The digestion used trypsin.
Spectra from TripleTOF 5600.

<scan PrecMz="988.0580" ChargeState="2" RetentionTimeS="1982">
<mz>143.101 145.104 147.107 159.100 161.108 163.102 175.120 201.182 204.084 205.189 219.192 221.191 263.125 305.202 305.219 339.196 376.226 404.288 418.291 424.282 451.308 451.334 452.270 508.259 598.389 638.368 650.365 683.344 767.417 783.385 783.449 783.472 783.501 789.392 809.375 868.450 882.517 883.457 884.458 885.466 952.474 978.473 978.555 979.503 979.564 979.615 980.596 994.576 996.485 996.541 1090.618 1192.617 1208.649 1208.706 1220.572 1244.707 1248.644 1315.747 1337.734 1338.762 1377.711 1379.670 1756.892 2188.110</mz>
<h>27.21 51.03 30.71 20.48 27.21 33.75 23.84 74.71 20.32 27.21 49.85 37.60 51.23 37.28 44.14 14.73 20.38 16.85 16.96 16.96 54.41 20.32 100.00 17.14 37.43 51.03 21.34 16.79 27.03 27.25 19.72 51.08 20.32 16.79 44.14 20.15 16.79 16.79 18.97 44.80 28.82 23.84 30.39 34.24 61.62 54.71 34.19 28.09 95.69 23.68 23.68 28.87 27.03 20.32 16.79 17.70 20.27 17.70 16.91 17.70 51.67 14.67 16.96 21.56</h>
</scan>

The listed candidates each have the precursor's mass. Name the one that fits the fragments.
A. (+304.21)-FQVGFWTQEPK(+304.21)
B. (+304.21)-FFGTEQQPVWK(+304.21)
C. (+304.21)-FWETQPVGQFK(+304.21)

Which one? C, (+304.21)-FWETQPVGQFK(+304.21).

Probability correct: 99%
Assignments:
424.282	a1
598.389	y2
638.368	b2
767.417	b3
783.472	y4
868.450	b4
1090.618	y7-NH3
1192.617	b7
1208.706	y8
1337.734	y9
1377.711	b9